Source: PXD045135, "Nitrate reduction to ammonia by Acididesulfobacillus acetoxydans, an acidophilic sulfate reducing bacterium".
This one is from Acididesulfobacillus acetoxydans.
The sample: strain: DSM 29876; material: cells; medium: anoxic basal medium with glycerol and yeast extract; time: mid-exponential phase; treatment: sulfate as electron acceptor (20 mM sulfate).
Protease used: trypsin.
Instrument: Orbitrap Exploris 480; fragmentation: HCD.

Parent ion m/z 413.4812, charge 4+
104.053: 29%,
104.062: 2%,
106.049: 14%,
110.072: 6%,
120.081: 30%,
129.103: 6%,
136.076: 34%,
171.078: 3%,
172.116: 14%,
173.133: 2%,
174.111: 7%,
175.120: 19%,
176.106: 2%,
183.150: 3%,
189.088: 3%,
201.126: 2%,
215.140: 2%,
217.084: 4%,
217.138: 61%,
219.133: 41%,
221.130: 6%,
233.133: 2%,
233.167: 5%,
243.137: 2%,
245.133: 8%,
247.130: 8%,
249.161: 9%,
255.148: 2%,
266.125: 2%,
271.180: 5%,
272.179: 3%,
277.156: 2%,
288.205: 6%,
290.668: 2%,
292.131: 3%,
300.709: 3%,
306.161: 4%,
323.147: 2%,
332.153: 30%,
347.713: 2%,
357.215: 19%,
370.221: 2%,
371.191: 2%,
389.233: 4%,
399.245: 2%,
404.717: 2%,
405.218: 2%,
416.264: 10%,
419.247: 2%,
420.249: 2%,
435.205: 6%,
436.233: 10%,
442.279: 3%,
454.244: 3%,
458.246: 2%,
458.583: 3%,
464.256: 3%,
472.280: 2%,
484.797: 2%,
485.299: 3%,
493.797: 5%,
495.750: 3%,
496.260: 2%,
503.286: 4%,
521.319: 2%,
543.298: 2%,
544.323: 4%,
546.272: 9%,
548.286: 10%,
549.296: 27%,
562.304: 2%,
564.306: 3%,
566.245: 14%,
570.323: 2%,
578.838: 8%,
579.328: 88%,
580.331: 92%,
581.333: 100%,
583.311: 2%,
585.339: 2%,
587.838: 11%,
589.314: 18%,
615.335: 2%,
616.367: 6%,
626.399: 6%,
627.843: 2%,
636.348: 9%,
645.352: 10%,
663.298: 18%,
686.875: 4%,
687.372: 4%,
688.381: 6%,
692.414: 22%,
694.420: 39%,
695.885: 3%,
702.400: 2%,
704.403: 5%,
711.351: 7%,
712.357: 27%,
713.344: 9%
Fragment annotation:
y1: 175.120
y4++: 300.709
y8++: 493.797
y9++: 544.323
y10++: 587.838
y11++: 645.352
y12++: 695.885
y12+++: 464.256
y8-H2O++: 484.797
y10-H2O++: 578.838
y10-NH3++: 579.328
y11-H2O++: 636.348
y12-H2O++: 686.875
y12-NH3++: 687.372
a2: 233.167
Imm-F: 120.081
Suggested sequence: IFTDSTTVADRLRR
ID confidence: very strong
Theoretical neutral mass: 1649.8849 Da | Error: +6.5 ppm | Explained intensity: 19% | Cleavages seen: 7 of 13 | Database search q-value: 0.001 | Protein match: Glycosyl transferase, family 1 (DEACI_0195, A0A8S0W677) | Protein positions: 137-150 | Organism: Acididesulfobacillus acetoxydans | Observed mass: 1649.896 Da | Residues whose order the peaks leave open: I1-F2, T7-D10, R11-R13